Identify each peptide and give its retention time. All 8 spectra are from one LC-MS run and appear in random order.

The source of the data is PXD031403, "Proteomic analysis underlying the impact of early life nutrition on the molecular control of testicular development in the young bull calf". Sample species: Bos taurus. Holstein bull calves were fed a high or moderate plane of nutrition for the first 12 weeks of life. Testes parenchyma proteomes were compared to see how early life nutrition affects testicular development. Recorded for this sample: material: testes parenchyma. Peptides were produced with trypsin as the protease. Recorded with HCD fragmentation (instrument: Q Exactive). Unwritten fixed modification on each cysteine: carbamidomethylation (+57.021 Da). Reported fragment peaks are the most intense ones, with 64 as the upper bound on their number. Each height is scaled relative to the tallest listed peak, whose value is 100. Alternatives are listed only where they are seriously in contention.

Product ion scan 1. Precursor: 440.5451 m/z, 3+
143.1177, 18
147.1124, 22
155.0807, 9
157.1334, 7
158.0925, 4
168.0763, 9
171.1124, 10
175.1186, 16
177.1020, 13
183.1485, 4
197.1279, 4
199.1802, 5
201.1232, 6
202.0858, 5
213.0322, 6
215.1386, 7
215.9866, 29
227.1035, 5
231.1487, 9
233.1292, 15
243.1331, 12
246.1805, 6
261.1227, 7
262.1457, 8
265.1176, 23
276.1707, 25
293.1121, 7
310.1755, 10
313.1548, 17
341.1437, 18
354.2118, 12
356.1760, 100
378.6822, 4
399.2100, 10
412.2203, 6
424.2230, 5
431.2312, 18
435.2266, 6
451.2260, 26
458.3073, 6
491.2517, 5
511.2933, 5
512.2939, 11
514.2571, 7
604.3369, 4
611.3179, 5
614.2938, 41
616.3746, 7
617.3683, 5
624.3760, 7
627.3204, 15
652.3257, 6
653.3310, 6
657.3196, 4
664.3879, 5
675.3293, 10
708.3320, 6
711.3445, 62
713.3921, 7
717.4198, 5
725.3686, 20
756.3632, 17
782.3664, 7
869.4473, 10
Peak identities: [(158.0925, "y1-NH3+"), (175.1186, "y1+"), (265.1176, "a2+"), (293.1121, "b2+"), (378.6822, "y6++"), (399.2100, "y3+"), (435.2266, "y7++"), (512.2939, "y4+"), (514.2571, "y9++"), (627.3204, "y5+"), (756.3632, "y6+"), (869.4473, "y7+")]
Ranked matches: {"YESALEDLHSR": "near certain"}
tR = 40.2 min

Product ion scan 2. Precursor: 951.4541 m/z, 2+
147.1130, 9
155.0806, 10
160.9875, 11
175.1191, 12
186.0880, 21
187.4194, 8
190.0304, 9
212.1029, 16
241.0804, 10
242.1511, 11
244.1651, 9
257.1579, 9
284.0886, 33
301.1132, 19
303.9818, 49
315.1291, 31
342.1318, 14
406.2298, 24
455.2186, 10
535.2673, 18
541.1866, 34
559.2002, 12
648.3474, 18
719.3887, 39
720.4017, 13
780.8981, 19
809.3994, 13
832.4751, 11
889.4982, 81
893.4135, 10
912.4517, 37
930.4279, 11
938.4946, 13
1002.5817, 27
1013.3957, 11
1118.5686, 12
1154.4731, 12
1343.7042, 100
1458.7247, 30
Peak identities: [(147.1130, "y1+"), (186.0880, "GQ internal"), (241.0804, "b2-H2O+"), (242.1511, "GIA internal"), (301.1132, "GQD internal"), (315.1291, "EGQ internal"), (342.1318, "PDE internal"), (406.2298, "y4+"), (535.2673, "y5+"), (541.1866, "b5-H2O+"), (559.2002, "b5+"), (648.3474, "y6+"), (719.3887, "y7+"), (832.4751, "y8+"), (889.4982, "y9+"), (1002.5817, "y10+"), (1013.3957, "b9+"), (1343.7042, "y13+"), (1458.7247, "y14+")]
Ranked matches: {"EEGQDPDEIGIALEATSK": "near certain"}
tR = 72.1 min

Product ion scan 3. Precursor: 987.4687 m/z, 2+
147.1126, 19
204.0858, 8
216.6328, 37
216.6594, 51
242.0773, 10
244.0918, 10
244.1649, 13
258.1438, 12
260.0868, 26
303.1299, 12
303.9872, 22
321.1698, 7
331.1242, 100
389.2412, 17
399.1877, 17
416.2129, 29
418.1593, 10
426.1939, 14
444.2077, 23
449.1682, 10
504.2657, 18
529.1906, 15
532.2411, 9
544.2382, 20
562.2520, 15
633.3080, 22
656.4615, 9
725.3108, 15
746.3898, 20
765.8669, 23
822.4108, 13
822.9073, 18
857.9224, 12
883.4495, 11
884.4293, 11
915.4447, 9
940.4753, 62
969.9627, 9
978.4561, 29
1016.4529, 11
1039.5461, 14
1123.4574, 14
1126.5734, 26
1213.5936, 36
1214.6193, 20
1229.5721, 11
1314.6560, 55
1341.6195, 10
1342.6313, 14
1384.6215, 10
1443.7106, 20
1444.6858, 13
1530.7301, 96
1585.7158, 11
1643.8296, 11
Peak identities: [(147.1126, "y1+"), (242.0773, "b3-H2O+"), (258.1438, "y2-H2O+"), (260.0868, "b3+"), (303.1299, "a4+"), (331.1242, "b4+"), (389.2412, "y3+"), (416.2129, "a5+"), (426.1939, "b5-H2O+"), (444.2077, "b5+"), (504.2657, "y4+"), (633.3080, "y5+"), (746.3898, "y6+"), (765.8669, "y14++"), (822.4108, "y15++"), (822.9073, "y15++ isotope"), (857.9224, "y16++"), (883.4495, "y7+"), (915.4447, "y17++"), (940.4753, "y8+"), (978.4561, "prec-H2O++"), (1016.4529, "b11-H2O+"), (1039.5461, "y9+"), (1126.5734, "y10+"), (1213.5936, "y11+"), (1314.6560, "y12+"), (1341.6195, "b14+"), (1342.6313, "b14+ isotope"), (1443.7106, "y13+"), (1530.7301, "y14+"), (1585.7158, "b16+"), (1643.8296, "y15+")]
Ranked matches: {"GSDAISETSSVGHIEDLEK": "near certain"}
tR = 56.6 min

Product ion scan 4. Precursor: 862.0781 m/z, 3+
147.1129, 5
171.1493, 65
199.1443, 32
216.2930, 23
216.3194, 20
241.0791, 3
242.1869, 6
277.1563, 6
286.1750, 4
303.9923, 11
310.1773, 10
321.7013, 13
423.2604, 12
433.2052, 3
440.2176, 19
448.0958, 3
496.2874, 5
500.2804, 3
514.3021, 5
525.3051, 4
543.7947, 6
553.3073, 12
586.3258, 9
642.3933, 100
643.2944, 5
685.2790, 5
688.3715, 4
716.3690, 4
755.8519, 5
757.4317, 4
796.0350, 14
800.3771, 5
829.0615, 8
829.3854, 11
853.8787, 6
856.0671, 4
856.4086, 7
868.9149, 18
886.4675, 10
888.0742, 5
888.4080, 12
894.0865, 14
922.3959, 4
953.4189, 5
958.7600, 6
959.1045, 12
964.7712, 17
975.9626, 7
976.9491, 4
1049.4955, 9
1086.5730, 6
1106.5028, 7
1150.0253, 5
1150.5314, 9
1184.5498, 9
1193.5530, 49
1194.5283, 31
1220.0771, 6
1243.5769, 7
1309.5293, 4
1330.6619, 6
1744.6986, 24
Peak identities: [(147.1129, "y1+"), (171.1493, "a2+"), (199.1443, "b2+"), (286.1750, "b3+"), (321.7013, "y5++"), (496.2874, "PRLE internal"), (500.2804, "y8++"), (543.7947, "y9++"), (642.3933, "y5+"), (716.3690, "b7-NH3+"), (757.4317, "y6+"), (796.0350, "y21+++"), (800.3771, "y14++"), (829.0615, "y22+++"), (856.0671, "prec-H2O+++"), (856.4086, "prec-NH3+++"), (868.9149, "y15++"), (886.4675, "y7+"), (975.9626, "y17++"), (1049.4955, "y18++"), (1086.5730, "y9+"), (1106.5028, "y19++"), (1150.0253, "y20++"), (1150.5314, "y20++ isotope"), (1184.5498, "y21-H2O++"), (1193.5530, "y21++"), (1330.6619, "y11+")]
Ranked matches: {"VVSSNFVDHGPDDESLEDPRLEK": "near certain"}
tR = 56.6 min

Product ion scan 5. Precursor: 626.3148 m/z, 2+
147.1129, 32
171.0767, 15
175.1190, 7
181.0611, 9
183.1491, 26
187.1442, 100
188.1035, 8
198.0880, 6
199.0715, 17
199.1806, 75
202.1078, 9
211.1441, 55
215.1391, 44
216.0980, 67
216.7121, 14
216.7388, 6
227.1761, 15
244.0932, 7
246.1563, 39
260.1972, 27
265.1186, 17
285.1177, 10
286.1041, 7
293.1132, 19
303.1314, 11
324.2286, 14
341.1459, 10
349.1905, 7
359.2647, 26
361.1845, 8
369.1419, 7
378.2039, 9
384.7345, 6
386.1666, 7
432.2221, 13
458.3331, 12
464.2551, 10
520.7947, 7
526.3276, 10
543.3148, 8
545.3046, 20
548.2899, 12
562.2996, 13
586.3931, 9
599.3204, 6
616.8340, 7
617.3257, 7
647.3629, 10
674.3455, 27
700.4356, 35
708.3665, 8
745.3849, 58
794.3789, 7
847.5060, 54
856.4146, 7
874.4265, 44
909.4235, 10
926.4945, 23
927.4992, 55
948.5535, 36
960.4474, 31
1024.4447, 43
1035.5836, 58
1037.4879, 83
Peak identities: [(175.1190, "y1+"), (187.1442, "a2+"), (215.1391, "b2+"), (246.1563, "y2+"), (361.1845, "y3+"), (378.2039, "b3+"), (432.2221, "y4+"), (545.3046, "y5+"), (674.3455, "y6+"), (745.3849, "y7+"), (856.4146, "y8-H2O+"), (874.4265, "y8+"), (1037.4879, "y9+")]
Ranked matches: {"TLYEAELADAR": "near certain"}
Looks chimeric with: TNSTFNQVVLK (2+), giving y1+ 147.1129, b2+ 216.0980, y2+ 260.1972, b3+ 303.1314, y3+ 359.2647, y4+ 458.3331, y5+ 586.3931, y6+ 700.4356, y7+ 847.5060, y8+ 948.5535, y9+ 1035.5836
tR = 53.1 min

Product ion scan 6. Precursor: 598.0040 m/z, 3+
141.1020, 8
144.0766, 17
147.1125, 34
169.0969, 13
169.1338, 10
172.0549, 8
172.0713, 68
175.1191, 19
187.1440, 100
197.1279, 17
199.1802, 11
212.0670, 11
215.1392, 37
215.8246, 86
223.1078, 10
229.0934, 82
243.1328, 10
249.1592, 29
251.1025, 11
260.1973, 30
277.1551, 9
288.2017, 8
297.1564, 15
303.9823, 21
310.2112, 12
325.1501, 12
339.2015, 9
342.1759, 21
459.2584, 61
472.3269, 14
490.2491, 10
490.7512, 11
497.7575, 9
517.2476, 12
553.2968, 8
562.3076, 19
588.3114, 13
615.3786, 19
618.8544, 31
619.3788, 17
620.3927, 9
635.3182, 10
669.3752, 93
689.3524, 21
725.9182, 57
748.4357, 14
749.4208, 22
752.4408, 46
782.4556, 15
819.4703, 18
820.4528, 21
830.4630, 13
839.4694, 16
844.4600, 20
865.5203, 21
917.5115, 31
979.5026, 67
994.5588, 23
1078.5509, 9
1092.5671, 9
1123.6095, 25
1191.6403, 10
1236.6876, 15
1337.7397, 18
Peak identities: [(144.0766, "a2+"), (147.1125, "y1+"), (172.0713, "b2+"), (187.1440, "IT-CO internal"), (197.1279, "IT-H2O internal"), (212.0670, "b3-NH3+"), (215.1392, "IT internal"), (229.0934, "b3+"), (243.1328, "LE internal"), (260.1973, "y2+"), (325.1501, "b4-NH3+"), (342.1759, "b4+"), (553.2968, "y9-H2O++"), (562.3076, "y9++"), (615.3786, "y5+"), (618.8544, "y10++"), (669.3752, "y11++"), (725.9182, "y12++"), (752.4408, "y6+"), (782.4556, "y13++"), (830.4630, "y15-H2O++"), (839.4694, "y15++"), (865.5203, "y7+"), (994.5588, "y8+"), (1123.6095, "y9+"), (1236.6876, "y10+"), (1337.7397, "y11+")]
Ranked matches: {"NGGLITLEELHQQVLK": "near certain"}
tR = 83.4 min

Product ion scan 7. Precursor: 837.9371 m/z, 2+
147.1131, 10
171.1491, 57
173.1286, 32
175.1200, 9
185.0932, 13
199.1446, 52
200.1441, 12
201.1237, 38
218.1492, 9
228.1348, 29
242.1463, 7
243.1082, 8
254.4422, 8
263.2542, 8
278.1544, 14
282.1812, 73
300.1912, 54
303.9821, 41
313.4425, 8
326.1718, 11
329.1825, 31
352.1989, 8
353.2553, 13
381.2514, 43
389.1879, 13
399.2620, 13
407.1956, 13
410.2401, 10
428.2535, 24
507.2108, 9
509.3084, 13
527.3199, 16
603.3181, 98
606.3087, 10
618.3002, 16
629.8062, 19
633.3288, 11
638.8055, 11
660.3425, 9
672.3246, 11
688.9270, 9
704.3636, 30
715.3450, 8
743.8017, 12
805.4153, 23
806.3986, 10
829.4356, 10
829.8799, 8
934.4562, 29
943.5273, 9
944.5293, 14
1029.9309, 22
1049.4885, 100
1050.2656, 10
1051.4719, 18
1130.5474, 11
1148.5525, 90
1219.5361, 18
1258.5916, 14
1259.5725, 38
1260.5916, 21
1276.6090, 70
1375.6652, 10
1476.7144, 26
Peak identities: [(147.1131, "y1+"), (171.1491, "a2+"), (173.1286, "VT-CO internal"), (199.1446, "b2+"), (201.1237, "VT internal"), (228.1348, "VQ internal"), (278.1544, "y2+"), (282.1812, "b3-H2O+"), (300.1912, "b3+"), (326.1718, "PVE internal"), (329.1825, "TVQ internal"), (381.2514, "b4-H2O+"), (389.1879, "y3-H2O+"), (399.2620, "b4+"), (407.1956, "y3+"), (428.2535, "VTVQ internal"), (509.3084, "b5-H2O+"), (527.3199, "b5+"), (603.3181, "y5+"), (629.8062, "y11-H2O++"), (638.8055, "y11++"), (704.3636, "y6+"), (805.4153, "y7+"), (934.4562, "y8+"), (1049.4885, "y9+"), (1130.5474, "y10-H2O+"), (1148.5525, "y10+"), (1258.5916, "y11-H2O+"), (1259.5725, "y11-NH3+"), (1276.6090, "y11+"), (1375.6652, "y12+"), (1476.7144, "y13+")]
Ranked matches: {"VVTVQVDETTPVEMK": "near certain"}
tR = 60.8 min

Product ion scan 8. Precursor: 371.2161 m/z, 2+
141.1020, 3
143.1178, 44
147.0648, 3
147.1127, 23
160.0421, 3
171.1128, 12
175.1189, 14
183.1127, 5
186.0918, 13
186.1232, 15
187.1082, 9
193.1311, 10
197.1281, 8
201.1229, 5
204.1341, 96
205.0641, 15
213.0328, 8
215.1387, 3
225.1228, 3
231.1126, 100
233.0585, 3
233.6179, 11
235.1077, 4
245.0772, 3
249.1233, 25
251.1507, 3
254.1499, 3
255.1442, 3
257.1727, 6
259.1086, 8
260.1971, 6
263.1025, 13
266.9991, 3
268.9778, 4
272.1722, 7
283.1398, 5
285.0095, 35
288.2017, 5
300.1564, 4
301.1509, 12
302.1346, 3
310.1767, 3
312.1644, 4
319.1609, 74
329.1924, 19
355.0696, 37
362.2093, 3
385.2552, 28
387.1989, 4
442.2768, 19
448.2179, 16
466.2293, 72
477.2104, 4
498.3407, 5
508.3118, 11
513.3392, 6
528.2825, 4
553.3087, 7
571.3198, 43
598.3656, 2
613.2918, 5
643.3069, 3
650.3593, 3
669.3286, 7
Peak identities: [(143.1178, "a2+"), (171.1128, "b2+"), (175.1189, "y1+"), (255.1442, "y2-NH3+"), (272.1722, "y2+"), (300.1564, "b3+"), (312.1644, "y3-NH3+"), (329.1924, "y3+"), (362.2093, "prec-H2O++"), (442.2768, "y4+"), (553.3087, "y5-H2O+"), (571.3198, "y5+")]
Ranked matches: {"GIELGPR": "near certain"}
tR = 37.4 min